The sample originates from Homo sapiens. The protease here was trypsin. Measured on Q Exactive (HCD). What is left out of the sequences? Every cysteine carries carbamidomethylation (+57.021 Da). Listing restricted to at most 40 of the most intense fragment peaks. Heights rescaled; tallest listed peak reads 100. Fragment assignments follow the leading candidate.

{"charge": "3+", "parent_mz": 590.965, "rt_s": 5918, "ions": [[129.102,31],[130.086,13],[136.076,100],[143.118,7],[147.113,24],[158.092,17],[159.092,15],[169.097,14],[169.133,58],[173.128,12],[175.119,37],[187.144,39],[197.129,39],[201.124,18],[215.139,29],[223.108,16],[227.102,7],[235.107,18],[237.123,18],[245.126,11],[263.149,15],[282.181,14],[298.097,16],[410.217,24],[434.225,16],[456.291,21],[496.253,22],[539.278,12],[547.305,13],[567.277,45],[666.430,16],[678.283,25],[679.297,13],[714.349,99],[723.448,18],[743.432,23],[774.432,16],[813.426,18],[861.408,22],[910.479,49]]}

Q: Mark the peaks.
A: 175.119: y1 +R, 496.253: y4 +YAS, 813.426: y7 +VFA, 910.479: y8 +P, 298.097: b2 +HC, 567.277: b5 +LGV, 861.408: b7 +FF, 158.092: y1-NH3, 245.126: y2-NH3, 539.278: a5, 169.133: int(PV-CO), 197.129: int(PV), 235.107: int(AY), 136.076: imm. Y

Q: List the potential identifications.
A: HCLGVFFPVFAYASR, probability 99%

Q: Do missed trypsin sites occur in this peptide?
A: No, none.

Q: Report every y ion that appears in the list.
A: y1, y4, y7 and y8.

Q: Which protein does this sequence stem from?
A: Condensin complex subunit 3 (NCAPG, Q9BPX3), residues 750 to 764.

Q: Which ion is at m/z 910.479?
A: m/z 910.479 represents y8, namely the last 8 residues (PVFAYASR), charge 1+.